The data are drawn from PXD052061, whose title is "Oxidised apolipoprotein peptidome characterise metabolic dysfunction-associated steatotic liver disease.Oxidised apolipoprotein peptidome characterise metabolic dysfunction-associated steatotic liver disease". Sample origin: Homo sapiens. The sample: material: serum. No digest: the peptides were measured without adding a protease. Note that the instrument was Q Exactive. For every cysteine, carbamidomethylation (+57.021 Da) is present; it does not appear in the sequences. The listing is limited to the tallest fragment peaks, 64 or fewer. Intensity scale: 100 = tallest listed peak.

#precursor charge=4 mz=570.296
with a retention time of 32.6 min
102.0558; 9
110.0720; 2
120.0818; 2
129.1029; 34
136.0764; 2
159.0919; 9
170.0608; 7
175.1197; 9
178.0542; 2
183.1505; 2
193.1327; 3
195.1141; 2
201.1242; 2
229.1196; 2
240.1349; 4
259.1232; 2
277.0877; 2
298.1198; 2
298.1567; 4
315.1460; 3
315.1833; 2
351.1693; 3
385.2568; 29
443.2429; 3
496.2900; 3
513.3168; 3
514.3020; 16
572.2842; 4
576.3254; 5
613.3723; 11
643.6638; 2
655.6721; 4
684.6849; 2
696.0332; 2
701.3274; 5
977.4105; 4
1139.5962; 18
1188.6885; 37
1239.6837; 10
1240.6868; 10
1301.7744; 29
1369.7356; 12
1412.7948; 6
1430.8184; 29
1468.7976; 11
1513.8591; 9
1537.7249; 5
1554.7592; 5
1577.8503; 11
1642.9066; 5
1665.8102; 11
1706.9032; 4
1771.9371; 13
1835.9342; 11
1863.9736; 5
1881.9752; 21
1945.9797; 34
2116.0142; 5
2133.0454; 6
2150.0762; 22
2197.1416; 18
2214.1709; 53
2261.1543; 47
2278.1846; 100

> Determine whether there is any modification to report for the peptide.
Yes, it has oxidation on M6.

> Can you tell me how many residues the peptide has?
17 residues long.

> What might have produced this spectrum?
KWQEEM[Oxidation]ELYRQKVEPLR
Est. probability: 99%

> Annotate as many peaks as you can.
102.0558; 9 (immonium E)
110.0720; 2 (n/a)
120.0818; 2 (n/a)
129.1029; 34 (n/a)
136.0764; 2 (immonium Y)
159.0919; 9 (immonium W)
170.0608; 7 (n/a)
175.1197; 9 (y1)
178.0542; 2 (n/a)
183.1505; 2 (n/a)
193.1327; 3 (y3²⁺)
195.1141; 2 (n/a)
201.1242; 2 (int. VE-CO)
229.1196; 2 (int. VE)
240.1349; 4 (n/a)
259.1232; 2 (n/a)
277.0877; 2 (int. EM[Oxidation])
298.1198; 2 (n/a)
298.1567; 4 (b2-NH3)
315.1460; 3 (int. WQ)
315.1833; 2 (b2)
351.1693; 3 (b5²⁺)
385.2568; 29 (y3)
443.2429; 3 (b3)
496.2900; 3 (y4-H2O)
513.3168; 3 (y8²⁺)
514.3020; 16 (y4)
572.2842; 4 (b4)
576.3254; 5 (int. YRQK)
613.3723; 11 (y5)
643.6638; 2 (n/a)
655.6721; 4 (n/a)
684.6849; 2 (n/a)
696.0332; 2 (n/a)
701.3274; 5 (b5)
977.4105; 4 (b7)
1139.5962; 18 (parent²⁺)
1188.6885; 37 (y9)
1239.6837; 10 (n/a)
1240.6868; 10 (n/a)
1301.7744; 29 (y10)
1369.7356; 12 (n/a)
1412.7948; 6 (y11-H2O)
1430.8184; 29 (y11)
1468.7976; 11 (n/a)
1513.8591; 9 (y12-CH4SO)
1537.7249; 5 (b11)
1554.7592; 5 (n/a)
1577.8503; 11 (y12)
1642.9066; 5 (y13-CH4SO)
1665.8102; 11 (b12)
1706.9032; 4 (y13)
1771.9371; 13 (y14-CH4SO)
1835.9342; 11 (y14)
1863.9736; 5 (n/a)
1881.9752; 21 (n/a)
1945.9797; 34 (y15-H2O)
2116.0142; 5 (n/a)
2133.0454; 6 (y16-NH3)
2150.0762; 22 (y16)
2197.1416; 18 (n/a)
2214.1709; 53 (n/a)
2261.1543; 47 (n/a)
2278.1846; 100 (parent)

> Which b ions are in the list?
b2, b3, b4, b5, b7, b11 and b12.

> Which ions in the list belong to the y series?
y1, y3, y4, y5, y8, y9, y10, y11, y12, y13, y14 and y16.

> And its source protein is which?
Apolipoprotein A-I (APOA1, P02647), residues 131 to 147.

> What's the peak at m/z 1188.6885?
mz=1188.6885; ion=y9; description=the last 9 residues (YRQKVEPLR), charge 1+